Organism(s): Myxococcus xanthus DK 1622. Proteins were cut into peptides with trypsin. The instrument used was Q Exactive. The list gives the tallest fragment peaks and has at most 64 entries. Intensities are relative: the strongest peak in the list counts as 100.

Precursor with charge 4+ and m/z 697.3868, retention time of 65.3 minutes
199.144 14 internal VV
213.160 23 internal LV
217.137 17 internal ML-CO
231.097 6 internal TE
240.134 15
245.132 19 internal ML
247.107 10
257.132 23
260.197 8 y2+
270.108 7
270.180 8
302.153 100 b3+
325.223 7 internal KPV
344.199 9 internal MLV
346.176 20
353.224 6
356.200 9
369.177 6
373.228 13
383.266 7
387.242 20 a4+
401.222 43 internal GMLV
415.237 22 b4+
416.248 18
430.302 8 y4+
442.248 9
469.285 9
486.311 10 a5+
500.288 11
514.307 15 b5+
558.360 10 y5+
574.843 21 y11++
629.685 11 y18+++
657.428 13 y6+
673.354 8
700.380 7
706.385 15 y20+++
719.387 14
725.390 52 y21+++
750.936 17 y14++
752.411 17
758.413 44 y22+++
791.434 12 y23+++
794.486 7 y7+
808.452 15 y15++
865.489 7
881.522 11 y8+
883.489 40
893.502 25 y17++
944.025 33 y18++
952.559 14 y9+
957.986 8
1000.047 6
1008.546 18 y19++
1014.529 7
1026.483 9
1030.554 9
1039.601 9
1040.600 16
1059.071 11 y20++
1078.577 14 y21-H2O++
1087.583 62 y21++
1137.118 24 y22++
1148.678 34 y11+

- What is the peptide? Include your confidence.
  #1 IGMLVVGTETGIDHSKPVASHVQGLLK, probability 99%

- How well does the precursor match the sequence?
  Referenced to the computed m/z of 697.3863, the error is +0.7 ppm.

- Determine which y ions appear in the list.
  y2, y4, y5, y6, y7, y8, y9, y11, y14, y15, y17, y18, y19, y20, y21, y22 and y23.

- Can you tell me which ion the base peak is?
  Assignment for m/z 302.153: b3+, i.e. the first 3 residues (IGM), charge 1+.